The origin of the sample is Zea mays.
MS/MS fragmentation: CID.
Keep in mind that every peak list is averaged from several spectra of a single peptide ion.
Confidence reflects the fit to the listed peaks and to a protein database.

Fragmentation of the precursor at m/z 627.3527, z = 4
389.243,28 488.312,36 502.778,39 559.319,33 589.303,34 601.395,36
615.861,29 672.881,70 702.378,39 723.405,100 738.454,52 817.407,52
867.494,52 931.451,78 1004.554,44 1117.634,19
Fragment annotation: 389.24 y3, 488.31 y4, 502.78 y8²⁺, 559.32 y9²⁺, 589.30 b5-NH3, 601.40 y5, 615.86 y10²⁺, 672.88 y11²⁺, 702.38 b6-NH3, 723.41 y12²⁺, 738.45 y6, 817.41 b7-NH3, 867.49 y7, 931.45 b8-NH3, 1004.55 y8, 1117.63 y9
Peptide matches:
  QVIHQLDNLTNLLHEHLVLTR: near certain
Formula: C111H184N34O32
Intensity explained: 100%
Cleavages seen: 10 of 20
Order not fixed by the main ion series: Q1-L9, L19-R21